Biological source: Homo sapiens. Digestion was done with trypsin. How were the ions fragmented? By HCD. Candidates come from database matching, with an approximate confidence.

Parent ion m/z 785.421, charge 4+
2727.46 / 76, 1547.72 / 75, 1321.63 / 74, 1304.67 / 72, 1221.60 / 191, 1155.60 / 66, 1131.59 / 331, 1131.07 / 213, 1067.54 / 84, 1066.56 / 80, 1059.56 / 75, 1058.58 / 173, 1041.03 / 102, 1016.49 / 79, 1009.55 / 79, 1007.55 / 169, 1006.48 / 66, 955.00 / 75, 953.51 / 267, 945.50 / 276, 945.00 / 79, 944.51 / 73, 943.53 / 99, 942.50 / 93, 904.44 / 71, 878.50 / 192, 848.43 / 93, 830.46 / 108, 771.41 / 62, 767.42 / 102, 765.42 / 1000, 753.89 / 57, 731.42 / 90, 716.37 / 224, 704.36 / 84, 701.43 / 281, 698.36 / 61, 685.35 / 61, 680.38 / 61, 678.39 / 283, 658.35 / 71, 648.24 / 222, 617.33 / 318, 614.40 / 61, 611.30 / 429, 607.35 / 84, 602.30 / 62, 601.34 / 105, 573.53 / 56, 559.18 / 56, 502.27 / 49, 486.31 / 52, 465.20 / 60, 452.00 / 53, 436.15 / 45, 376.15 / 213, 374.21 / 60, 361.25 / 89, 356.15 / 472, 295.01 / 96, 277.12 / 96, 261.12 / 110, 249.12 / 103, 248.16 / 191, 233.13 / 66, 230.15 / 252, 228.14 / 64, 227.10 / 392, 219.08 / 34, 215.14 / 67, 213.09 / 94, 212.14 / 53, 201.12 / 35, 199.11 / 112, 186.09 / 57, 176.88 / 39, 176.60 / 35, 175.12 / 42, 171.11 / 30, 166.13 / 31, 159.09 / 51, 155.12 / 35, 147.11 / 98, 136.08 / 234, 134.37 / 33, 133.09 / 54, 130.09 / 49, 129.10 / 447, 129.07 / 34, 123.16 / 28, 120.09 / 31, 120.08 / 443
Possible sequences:
  TKPYIQVDIGGGQTKTFAPEEISAM[Oxidation]VLTK - 0.99
Elemental formula: C140H228N34O45S
Cleavages seen: 14 of 28
Protein match: Endoplasmic reticulum chaperone BiP (HSPA5, P11021)
Protein positions: 124-152
Taxon: Homo sapiens
Precursor neutral mass: 3137.655 Da
Interpreted peaks:
m/z 147.11: y1
m/z 248.16: y2
m/z 361.25: y3
m/z 607.35: y5
m/z 678.39: y6
m/z 765.42: y7
m/z 878.50: y8
m/z 1007.55: y9
m/z 617.33: y11++
m/z 1304.67: y12
m/z 1041.03: y20++
m/z 230.15: b2
m/z 731.42: b6
m/z 945.50: b8
m/z 1058.58: b9
m/z 953.51: b18++
m/z 1066.56: b20++
m/z 1131.07: b21++
m/z 129.10: y1-H2O
m/z 130.09: y1-NH3
m/z 374.21: y7-H2O++
m/z 212.14: b2-H2O
m/z 1155.60: b11-NH3
m/z 944.51: b18-H2O++
m/z 945.00: b18-NH3++
m/z 171.11: int IG
m/z 186.09: int GQ
m/z 199.11: int PE-CO
m/z 201.12: int IS
m/z 215.14: int LT
m/z 219.08: int AM[Oxidation]
m/z 227.10: int PE
m/z 228.14: int QV
m/z 233.13: int PY-CO
m/z 249.12: int TF
m/z 261.12: int PY
m/z 356.15: int PEE
m/z 502.27: int PYIQ
m/z 601.34: int PYIQV
m/z 716.37: int PYIQVD
m/z 120.08: imm. F
m/z 136.08: imm. Y